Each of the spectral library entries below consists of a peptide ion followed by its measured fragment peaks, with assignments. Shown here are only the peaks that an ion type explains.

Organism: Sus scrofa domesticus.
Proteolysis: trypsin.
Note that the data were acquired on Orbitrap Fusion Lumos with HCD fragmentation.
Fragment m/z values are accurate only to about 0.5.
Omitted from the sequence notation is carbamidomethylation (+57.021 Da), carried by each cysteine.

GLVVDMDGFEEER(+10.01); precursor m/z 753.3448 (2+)
<peaks>
143.17   36 (a2)
171.07   56 (b2)
270.19   71 (b3)
314.16   28 (y2)
744.63   45 (precursor-H2O^2)
776.26   52 (y6)
1004.32   21 (y8-H2O)
1022.14   43 (y8)
1137.36   100 (y9)
1138.40   63 (y9 13C)
1236.39   37 (y10)
</peaks>
Estimated confidence: almost certain

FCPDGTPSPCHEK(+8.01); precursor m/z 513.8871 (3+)
<peaks>
155.08   5 (y1)
266.19   4 (y2-H2O)
280.10   20 (a2)
284.28   6 (y2)
291.10   16 (y4^2)
308.10   42 (b2)
421.25   8 (y3)
431.87   25 (y7^2 or b8^2)
510.82   5 (y9^2)
568.41   4 (y10^2)
577.25   6 (b5)
581.11   4 (y4)
607.96   38 (y11-H2O^2)
616.90   100 (y11^2)
660.19   10 (b6-H2O or y5-H2O)
678.23   56 (y5 or b6)
696.79   6 (y12^2)
765.26   14 (y6)
766.25   5 (y6 13C)
775.24   4 (b7)
862.29   76 (b8 or y7)
1020.42   13 (y9)
1021.45   5 (y9 13C)
1135.49   11 (y10)
1136.38   5 (y10 13C)
</peaks>
Estimated confidence: almost certain